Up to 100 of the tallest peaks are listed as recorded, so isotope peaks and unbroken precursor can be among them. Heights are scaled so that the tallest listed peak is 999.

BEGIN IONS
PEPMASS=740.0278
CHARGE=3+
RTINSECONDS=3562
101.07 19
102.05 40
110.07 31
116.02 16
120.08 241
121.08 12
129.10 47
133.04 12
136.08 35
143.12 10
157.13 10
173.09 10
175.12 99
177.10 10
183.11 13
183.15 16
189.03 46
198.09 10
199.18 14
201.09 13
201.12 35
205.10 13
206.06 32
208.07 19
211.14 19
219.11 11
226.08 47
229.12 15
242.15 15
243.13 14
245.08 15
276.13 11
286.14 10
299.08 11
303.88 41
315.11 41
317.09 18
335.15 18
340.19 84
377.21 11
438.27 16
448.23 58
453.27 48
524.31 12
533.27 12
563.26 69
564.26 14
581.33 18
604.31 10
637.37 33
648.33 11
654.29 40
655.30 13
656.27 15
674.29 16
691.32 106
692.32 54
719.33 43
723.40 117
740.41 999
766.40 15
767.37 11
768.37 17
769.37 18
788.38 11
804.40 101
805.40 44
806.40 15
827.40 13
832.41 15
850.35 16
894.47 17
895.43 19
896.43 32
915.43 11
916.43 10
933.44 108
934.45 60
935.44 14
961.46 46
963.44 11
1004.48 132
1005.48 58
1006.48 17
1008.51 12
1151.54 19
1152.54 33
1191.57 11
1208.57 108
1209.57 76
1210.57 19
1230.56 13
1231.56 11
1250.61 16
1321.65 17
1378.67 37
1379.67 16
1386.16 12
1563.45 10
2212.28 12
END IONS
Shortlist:
* (fo)-C(cam)QPLELAGLGFAELQDLC(cam)R: fairly confident, 90%
PTMs: formylation on the N-terminus, carbamidomethylation on C1 and carbamidomethylation on C18
Formula: C95H152N26O31S2
Theoretical neutral mass: 2217.0558 Da
Mass error: +2.6 ppm
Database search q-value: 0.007
Taxon: Homo sapiens
Order taken from the database: P3-E5, L6-A7
Peak identities: 120.08 Imm-F, 1004.48 y8, 933.44 y7, 1208.57 y10, 691.32 y5, 804.40 y6, 175.12 y1, 340.19 internal-PLE, 1209.57 y10 iso1, 563.26 y4, 934.45 y7 iso1, 1005.48 y8 iso1, 448.23 y3, 692.32 y5 iso1, 453.27 internal-PLEL, 189.03 b1, 805.40 y6 iso1, 102.05 Imm-E, 1378.67 y12, 201.12 internal-DL-CO, 1210.57 y10 iso2, 211.14 internal-PL, 101.07 Imm-Q, 1151.54 y9, 581.33 internal-PLELAG, 317.09 b2, 335.15 y2, 1006.48 y8 iso2, 1321.65 y11, 183.15 internal-PL-CO, 674.29 y5-NH3, 1379.67 y12 iso1, 229.12 internal-DL, 242.15 internal-LQ, 806.40 y6 iso2, 656.27 b5, 935.44 y7 iso2, 564.26 y4 iso1, 243.13 internal-LE, 201.09 internal-AE, 205.10 internal-GF, 133.04 Imm-C(cam), 524.31 internal-PLELA, 121.08 Imm-F iso1, 219.11 internal-FA, 299.08 b2-H2O, 915.43 y7-H2O, 276.13 internal-GFA, 177.10 internal-GF-CO, 916.43 y7-H2O iso1, 173.09 internal-AE-CO

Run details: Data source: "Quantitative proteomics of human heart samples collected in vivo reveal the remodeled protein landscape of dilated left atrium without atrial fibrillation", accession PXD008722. The sample was obtained from Homo sapiens. The sample: material: right atrium biopsy; clinical group: mitral valve regurgitation; fraction: 4. Digestion protease: trypsin. Fragmentation by HCD; spectra measured on Q Exactive.